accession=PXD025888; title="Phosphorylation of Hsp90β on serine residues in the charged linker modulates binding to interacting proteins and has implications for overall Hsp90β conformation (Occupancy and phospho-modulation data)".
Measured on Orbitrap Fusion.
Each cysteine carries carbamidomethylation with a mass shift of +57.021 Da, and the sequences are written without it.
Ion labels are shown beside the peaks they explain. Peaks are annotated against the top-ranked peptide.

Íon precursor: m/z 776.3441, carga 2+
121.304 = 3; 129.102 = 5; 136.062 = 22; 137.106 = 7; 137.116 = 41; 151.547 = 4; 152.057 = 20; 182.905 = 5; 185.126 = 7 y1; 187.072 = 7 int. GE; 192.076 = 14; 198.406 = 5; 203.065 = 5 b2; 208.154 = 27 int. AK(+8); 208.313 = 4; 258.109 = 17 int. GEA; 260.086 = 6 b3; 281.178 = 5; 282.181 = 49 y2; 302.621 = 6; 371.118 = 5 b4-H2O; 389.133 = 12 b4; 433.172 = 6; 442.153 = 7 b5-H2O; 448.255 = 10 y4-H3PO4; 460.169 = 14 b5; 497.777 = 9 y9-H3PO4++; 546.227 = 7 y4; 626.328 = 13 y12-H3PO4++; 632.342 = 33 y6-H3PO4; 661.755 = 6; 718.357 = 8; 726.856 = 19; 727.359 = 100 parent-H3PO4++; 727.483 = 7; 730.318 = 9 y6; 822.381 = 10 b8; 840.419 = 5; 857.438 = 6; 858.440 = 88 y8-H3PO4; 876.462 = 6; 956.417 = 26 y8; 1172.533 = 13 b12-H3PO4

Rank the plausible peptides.
SDGEAK(+8)PEPSPS(ph)PR(+10)
Chance of being right: 98%

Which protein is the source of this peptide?
DNA (cytosine-5)-methyltransferase 1 (DNMT1, P26358), residues 143 to 156.